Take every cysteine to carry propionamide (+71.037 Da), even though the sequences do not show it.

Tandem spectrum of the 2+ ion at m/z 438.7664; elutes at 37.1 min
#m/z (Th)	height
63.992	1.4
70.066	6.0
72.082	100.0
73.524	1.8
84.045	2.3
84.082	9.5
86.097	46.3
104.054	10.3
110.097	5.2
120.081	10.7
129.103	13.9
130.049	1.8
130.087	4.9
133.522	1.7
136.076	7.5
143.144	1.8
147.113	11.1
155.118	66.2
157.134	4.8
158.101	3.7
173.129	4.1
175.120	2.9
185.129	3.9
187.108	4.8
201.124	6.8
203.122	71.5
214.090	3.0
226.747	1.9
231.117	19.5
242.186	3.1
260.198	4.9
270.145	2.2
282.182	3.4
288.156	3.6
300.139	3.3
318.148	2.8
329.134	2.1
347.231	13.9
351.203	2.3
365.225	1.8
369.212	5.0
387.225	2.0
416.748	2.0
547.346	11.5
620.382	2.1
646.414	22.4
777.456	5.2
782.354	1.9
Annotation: 147.113 = y1 +K | 260.198 = y2 +L | 347.231 = y3 +S | 547.346 = y5 +SI | 646.414 = y6 +V | 777.456 = y7 +M | 231.117 = b2 +VM | 129.103 = y1-H2O | 130.087 = y1-NH3 | 242.186 = y2-H2O | 203.122 = a2 | 173.129 = internal-SI-CO | 187.108 = internal-VS | 201.124 = internal-SI | 270.145 = internal-SIS-H2O | 288.156 = internal-SIS | 300.139 = internal-MVS-H2O | 318.148 = internal-MVS | 387.225 = internal-VSIS | 72.082 = immonium V | 84.082 = immonium K-NH3 | 86.097 = immonium L/I | 104.054 = immonium M
Assignment: VMVSISLK
Match probability: 0.99
Modifications: none
Calculated monoisotopic mass: 875.5150 Da
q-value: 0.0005
Protein: Actin-related protein 2/3 complex subunit 2 (ARPC2, O15144)
Residues: 55-62

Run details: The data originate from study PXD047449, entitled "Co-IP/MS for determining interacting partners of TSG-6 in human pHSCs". Taxonomy: Homo sapiens. Co-immunoprecipitation with an anti-His tag antibody coupled to LC-MS/MS was used to identify proteins that bind recombinant TSG-6 in human primary hepatic stellate cells. Cells were given recombinant TSG-6 or vehicle (PBS) and harvested after 1 or 2 hours. Peptides were generated by digestion with trypsin. MS/MS on Orbitrap Fusion, fragmentation by HCD.